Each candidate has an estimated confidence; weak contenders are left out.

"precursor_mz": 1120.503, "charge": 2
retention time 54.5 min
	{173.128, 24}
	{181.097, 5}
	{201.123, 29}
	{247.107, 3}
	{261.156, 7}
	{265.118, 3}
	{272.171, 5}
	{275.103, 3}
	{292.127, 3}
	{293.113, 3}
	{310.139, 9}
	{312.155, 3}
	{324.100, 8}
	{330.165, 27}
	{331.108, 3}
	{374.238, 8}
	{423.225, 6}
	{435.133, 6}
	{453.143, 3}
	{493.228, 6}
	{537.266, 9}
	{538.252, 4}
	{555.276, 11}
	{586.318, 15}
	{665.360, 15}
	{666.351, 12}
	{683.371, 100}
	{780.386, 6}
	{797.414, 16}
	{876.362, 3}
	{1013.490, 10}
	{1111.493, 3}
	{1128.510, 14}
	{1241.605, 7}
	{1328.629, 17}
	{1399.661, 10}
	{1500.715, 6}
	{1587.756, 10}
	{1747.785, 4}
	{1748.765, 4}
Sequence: SLEYC[Carbamidomethyl]STASIDSENPPDLNK, high, 99%
Molecular formula: C93H146N24O38S; Calculated mass: 2238.9951 Da; Share of listed intensity explained: 91%; Cleavages seen: 15 of 19; Protein's organism: Homo sapiens; Precursor neutral mass: 2238.991 Da; Order taken from the database: S1-L2, S12-E13, P16-D17, N19-K20
Annotation:
173.128 a2
201.123 b2
261.156 y2
265.118 internal EY-CO
275.103 internal EY-H2O
293.113 internal EY
310.139 internal PPD
312.155 b3-H2O
324.100 internal YC[Carbamidomethyl]
330.165 b3
374.238 y3
423.225 internal PPDL
435.133 internal EYC[Carbamidomethyl]-H2O
453.143 internal EYC[Carbamidomethyl]
493.228 b4
537.266 internal PPDLN
586.318 y5
665.360 y6-H2O
666.351 y6-NH3
683.371 y6
780.386 y7-NH3
797.414 y7
1013.490 y9
1111.493 prec-H2O++
1128.510 y10
1241.605 y11
1328.629 y12
1399.661 y13
1500.715 y14
1587.756 y15
1747.785 y16

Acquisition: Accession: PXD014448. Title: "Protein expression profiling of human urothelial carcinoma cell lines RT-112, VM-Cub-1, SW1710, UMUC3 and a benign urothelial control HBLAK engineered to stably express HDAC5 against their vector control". This one is from Homo sapiens. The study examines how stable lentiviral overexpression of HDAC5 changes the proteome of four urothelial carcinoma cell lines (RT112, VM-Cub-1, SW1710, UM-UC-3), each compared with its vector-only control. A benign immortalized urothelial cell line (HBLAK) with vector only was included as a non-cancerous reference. Experimental condition: strain: RT-112; material: cultured cells; genotype: HDAC5 overexpression (lentiviral); health: urothelial carcinoma; medium: DMEM GlutaMAX with 10% fetal calf serum. The peptides come from proteins digested with trypsin. Mass spectrometer Q Exactive, fragmentation HCD.